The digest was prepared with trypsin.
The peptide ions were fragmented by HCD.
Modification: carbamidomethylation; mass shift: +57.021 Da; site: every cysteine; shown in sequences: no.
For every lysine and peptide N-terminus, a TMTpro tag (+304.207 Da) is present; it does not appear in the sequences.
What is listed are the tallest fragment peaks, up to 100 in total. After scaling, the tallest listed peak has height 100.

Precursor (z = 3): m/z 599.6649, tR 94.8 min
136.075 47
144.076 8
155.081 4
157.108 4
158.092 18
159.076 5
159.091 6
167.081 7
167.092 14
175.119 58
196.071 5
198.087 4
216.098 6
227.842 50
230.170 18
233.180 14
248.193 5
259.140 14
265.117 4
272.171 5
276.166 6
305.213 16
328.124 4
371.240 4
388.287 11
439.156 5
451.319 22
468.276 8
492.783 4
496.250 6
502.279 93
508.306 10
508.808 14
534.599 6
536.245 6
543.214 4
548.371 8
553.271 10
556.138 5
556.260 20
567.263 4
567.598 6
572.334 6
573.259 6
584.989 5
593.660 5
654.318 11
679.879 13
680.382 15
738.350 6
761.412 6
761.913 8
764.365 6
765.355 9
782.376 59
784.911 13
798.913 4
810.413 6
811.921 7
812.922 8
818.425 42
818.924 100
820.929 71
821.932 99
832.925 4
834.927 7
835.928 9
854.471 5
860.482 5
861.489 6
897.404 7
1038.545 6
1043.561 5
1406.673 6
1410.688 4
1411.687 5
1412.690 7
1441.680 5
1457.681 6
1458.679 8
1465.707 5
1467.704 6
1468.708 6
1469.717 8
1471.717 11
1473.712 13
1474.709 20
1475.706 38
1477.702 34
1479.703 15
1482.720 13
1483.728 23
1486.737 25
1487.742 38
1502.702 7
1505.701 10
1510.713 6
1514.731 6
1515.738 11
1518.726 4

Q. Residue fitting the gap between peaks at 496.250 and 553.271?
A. The gap equals 57.021 and corresponds to glycine (G), which has a residue mass of 57.021.

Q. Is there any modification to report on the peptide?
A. Negative.

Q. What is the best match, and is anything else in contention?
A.
1. YKDQTGGYTR: almost certain

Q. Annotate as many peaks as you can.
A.
| m/z | ion |
|---|---|
| 136.075 | imm. Y |
| 157.108 | y1-H2O |
| 158.092 | y1-NH3 |
| 175.119 | y1 |
| 198.087 | internal TGG-H2O |
| 216.098 | internal TGG |
| 259.140 | y2-NH3 |
| 276.166 | y2 |
| 305.213 | intact tag |
| 468.276 | b1 |
| 496.250 | y4 |
| 508.306 | b3^2+ |
| 536.245 | y5-NH3 |
| 553.271 | y5 |
| 572.334 | b4^2+ |
| 593.660 | parent-H2O^3+ |
| 654.318 | y6 |
| 679.879 | b7^2+ |
| 680.382 | b7^2+ M+1 |
| 761.412 | b8^2+ |
| 761.913 | b8^2+ M+1 |
| 764.365 | y7-H2O |
| 765.355 | y7-NH3 |
| 782.376 | y7 |
| 897.404 | y8 |

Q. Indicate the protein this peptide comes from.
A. Large ribosomal subunit protein bL17m (MRPL17, Q9NRX2), residues 97 to 106.

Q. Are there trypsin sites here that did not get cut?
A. Yes, 1: after K2.

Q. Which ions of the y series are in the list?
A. y1, y2, y4, y5, y6, y7 and y8.

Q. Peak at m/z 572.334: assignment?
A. The signal at m/z 572.334 corresponds to b4^2+, namely the first 4 residues (YKDQ), charge 2+.